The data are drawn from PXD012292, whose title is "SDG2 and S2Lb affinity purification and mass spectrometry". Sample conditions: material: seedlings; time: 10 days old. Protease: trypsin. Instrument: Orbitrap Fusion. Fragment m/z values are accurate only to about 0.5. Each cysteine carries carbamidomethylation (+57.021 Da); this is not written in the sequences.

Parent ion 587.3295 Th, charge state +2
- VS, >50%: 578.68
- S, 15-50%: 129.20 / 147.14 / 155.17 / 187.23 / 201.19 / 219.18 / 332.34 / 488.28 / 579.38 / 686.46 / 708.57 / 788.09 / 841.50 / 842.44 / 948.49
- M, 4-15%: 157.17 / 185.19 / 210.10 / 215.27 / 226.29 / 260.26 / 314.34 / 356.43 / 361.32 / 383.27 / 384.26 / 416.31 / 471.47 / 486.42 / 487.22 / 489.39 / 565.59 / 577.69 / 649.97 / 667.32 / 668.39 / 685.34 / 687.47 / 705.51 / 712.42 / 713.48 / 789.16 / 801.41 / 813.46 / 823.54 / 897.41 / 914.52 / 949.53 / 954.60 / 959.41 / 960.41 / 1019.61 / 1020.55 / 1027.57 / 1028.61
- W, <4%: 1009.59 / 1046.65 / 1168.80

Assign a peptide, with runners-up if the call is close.
[+26.0157]-KAFDPVETIK
Est. probability: 90%

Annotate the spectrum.
y1 (147.14), y2 (260.26), y3 (361.32), y6 (686.46), y7 (801.41), y8 (948.49), y9 (1019.61), b1 (155.17), b2 (226.29), b4 (488.28), b7 (813.46), b8 (914.52), b9 (1027.57), y1-H2O (129.20), y6-H2O (668.39), b3-NH3 (356.43), b6-NH3 (667.32), b8-NH3 (897.41), b9-H2O (1009.59), p-H2O(2+) (578.68), b4 isotope (489.39), y6 isotope (687.47), y8 isotope (949.53), y9 isotope (1020.55), b9 isotope (1028.61)

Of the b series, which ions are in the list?
b1, b2, b4, b7, b8 and b9.

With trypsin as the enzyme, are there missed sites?
The missed-cleavage count is 1, with no cut after K1.

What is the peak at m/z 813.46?
mz=813.46; ion=b7; description=the first 7 residues (KAFDPVE), charge 1+

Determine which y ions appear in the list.
y1, y2, y3, y6, y7, y8 and y9.